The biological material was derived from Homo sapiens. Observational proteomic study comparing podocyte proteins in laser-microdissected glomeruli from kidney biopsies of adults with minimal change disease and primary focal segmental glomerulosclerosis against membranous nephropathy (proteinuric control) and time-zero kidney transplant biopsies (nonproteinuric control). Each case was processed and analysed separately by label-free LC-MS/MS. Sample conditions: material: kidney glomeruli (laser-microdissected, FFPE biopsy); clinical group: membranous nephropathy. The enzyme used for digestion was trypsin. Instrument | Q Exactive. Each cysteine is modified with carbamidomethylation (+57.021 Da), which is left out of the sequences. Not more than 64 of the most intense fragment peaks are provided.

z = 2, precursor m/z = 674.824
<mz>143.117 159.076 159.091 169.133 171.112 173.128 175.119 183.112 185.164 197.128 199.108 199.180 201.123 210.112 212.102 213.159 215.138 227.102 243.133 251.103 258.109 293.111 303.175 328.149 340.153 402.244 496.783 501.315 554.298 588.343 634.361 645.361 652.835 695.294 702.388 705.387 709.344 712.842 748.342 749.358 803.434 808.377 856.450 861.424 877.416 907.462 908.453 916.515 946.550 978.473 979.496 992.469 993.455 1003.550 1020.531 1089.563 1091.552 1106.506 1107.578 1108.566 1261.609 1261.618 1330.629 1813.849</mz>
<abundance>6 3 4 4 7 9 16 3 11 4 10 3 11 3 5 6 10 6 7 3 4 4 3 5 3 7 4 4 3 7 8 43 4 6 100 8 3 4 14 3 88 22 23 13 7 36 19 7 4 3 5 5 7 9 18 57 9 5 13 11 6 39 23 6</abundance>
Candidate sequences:
1) QEVMISDLEER	fairly high, 90%
PTMs: none
Formula: C55H93N15O22S
Explained intensity: 8%
Bonds covered: 5 of 10
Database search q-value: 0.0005
Source protein: Myosin-10 (MYH10, P35580)
Protein positions: 1032-1042
Organism: Homo sapiens
Neutral mass: 1347.633 Da
Residues the ladder does not order: Q1-E2, S6-E10
Identified fragments: 175.119 is y1, 258.109 is b2, 340.153 is b3-NH3, 748.342 is y6, 861.424 is y7, 992.469 is y8, 1091.552 is y9